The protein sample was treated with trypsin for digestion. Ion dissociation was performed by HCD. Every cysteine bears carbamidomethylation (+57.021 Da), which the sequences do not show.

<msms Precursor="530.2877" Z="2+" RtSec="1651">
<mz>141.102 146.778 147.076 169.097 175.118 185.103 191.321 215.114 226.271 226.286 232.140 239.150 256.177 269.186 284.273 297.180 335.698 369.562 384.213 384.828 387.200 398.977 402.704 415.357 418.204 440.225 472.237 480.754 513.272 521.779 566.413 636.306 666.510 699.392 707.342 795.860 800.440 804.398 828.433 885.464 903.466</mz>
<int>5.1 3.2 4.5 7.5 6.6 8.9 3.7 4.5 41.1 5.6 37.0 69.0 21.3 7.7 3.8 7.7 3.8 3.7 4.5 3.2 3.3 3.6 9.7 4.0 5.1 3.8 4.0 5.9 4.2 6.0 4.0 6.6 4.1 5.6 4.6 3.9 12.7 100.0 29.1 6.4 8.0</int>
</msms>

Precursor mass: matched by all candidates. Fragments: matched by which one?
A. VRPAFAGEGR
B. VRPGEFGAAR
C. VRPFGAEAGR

VRPAFAGEGR, option A.

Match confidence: high, 99%
Assignments:
ion	m/z
y8	804.398
b2-NH3	239.150
y2	232.140
b8	828.433
b2	256.177
a8	800.440
y8 2+	402.704
int(PA)	169.097
y1	175.118
y6	636.306
b9	885.464
precursor-NH3 2+	521.779
y9 2+	480.754
b7	699.392
y4	418.204
int(PA-CO)	141.102
y7	707.342
y2-NH3	215.114
y9-NH3 2+	472.237
int(PAFA)	387.200